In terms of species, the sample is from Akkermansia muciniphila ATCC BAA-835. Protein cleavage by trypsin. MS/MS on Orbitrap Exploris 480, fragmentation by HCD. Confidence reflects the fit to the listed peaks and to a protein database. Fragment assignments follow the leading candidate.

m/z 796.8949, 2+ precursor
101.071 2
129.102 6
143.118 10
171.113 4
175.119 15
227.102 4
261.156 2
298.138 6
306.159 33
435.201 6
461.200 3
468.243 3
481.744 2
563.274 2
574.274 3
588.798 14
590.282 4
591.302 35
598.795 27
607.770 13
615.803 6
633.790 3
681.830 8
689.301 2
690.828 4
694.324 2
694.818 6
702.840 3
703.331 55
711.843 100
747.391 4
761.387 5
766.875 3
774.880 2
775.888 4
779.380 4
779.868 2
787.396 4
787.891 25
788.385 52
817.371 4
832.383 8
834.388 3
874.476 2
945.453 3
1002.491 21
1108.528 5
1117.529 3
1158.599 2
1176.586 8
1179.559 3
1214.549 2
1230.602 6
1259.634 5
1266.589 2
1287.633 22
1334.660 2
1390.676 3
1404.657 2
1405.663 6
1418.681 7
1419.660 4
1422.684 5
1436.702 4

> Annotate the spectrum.
175.119 y1 +R, 306.159 y2 +M, 435.201 y3 +E, 591.302 y4 +R, 834.388 y6 +QD, 481.744 y7++ +K, 563.274 y8++ +Y, 598.795 y9++ +A, 1422.684 y11 +PE, 711.843 y11++, 761.387 y12++ +V, 171.113 b2 +AV, 468.243 b5 +PEA, 1002.491 b9, 1158.599 b10 +R, 1287.633 b11 +E, 1418.681 b12 +M, 574.274 y4-NH3, 689.301 y5-NH3, 817.371 y6-NH3, 945.453 y7-NH3, 1108.528 y8-NH3, 1179.559 y9-NH3, 590.282 y9-NH3++, 1404.657 y11-H2O, 1405.663 y11-NH3, 702.840 y11-H2O++, 703.331 y11-NH3++, 143.118 a2, 1259.634 a11, 1390.676 a12, 787.891 p-H2O++, 788.385 p-NH3++, 227.102 PE internal, 298.138 PEA internal, 461.200 PEAY internal, 101.071 Q immonium

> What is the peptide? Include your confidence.
- AVPEAYKQDREMR - confident, 99%